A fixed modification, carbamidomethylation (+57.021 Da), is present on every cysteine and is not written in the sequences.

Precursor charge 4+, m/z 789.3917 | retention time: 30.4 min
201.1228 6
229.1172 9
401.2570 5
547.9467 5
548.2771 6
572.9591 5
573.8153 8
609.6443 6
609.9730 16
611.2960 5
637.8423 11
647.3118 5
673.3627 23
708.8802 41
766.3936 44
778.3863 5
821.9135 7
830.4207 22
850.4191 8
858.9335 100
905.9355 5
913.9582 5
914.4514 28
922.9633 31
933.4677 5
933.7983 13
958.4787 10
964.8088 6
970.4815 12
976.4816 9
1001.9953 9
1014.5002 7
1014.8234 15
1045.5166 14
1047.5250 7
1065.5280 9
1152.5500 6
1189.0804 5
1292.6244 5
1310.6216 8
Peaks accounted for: y7++ (401.2570) | y10++ (573.8153) | y11++ (637.8423) | y12++ (673.3627) | y13++ (708.8802) | y14++ (766.3936) | y15++ (830.4207) | y16++ (858.9335) | y16+++ (572.9591) | y17++ (922.9633) | y18++ (958.4787) | y19++ (1001.9953) | y20++ (1045.5166) | y23++ (1189.0804) | y26+++ (914.4514) | y27+++ (933.4677) | y29+++ (1014.5002) | b2 (229.1172) | b7 (778.3863) | b10 (1065.5280) | b11 (1152.5500) | b13 (1310.6216) | b28+++ (970.4815) | y15-NH3++ (821.9135) | y16-NH3++ (850.4191) | y17-H2O++ (913.9582) | b10-H2O (1047.5250) | b12-H2O++ (611.2960) | b13-H2O (1292.6244) | b13-NH3++ (647.3118) | a2 (201.1228) | y27+++ M+1 (933.7983)
Peptide call: LDQGNLHTSVSSAQGQDAAQSEEKRGITAR (prob. 99%)
Monoisotopic mass: 3153.5399 Da; Precursor mass error: -0.7 ppm; Matched intensity: 88%; From protein: Cornulin (CRNN, Q9UBG3); Location: 455-484; Stretches of unproven order: N5-H7, T8-V10, S21-E23, K24-T28, A29-R30

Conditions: Material from Homo sapiens was analysed. The protease here was trypsin. Fragmented by HCD.